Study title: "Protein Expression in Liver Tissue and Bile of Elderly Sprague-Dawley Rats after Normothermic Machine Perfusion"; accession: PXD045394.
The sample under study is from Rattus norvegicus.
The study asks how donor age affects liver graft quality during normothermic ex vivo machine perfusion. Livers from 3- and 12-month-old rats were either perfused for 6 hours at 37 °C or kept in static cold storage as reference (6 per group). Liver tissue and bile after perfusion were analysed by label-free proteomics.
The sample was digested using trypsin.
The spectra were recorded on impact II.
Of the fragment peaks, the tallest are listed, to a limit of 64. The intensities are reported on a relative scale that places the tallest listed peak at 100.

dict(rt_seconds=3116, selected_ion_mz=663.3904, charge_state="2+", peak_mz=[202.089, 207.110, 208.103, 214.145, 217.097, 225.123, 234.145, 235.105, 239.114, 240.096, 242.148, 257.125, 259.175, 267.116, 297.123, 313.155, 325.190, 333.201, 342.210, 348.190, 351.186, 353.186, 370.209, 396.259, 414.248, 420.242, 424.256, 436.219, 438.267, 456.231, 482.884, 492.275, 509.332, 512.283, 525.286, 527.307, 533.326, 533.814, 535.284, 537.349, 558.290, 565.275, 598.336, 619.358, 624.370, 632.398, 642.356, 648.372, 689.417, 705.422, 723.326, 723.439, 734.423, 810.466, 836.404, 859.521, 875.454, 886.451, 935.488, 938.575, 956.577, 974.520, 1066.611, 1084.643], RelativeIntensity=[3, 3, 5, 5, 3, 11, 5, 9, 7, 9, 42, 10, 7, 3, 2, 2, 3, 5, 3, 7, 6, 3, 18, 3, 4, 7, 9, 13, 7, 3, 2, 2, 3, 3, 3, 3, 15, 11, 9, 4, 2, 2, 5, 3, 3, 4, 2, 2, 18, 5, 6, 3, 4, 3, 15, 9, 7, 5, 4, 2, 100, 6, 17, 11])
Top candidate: IQQPGIGVISVSK (confident, 99%)
Mods: none
Bond coverage: 8 of 12
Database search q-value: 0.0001
Measured neutral mass: 1324.766 Da
Order taken from the database: I1-Q2, G5-I6, S10-V11, S12-K13
Ion assignments:
y2 +SK: 234.145
y4 +SV: 420.242
y5 +I: 533.326
y6 +V: 632.398
y7 +G: 689.417
y9 +GI: 859.521
y10 +P: 956.577
y11 +Q: 1084.643
b2 +IQ: 242.148
b3 +Q: 370.209
y10-H2O: 938.575
y11-H2O: 1066.611
y11-H2O 2+: 533.814
y12-NH3 2+: 598.336
b2-NH3: 225.123
b3-NH3: 353.186
b6-H2O: 619.358
a3: 342.210
QQ internal: 257.125
PGIGV internal: 424.256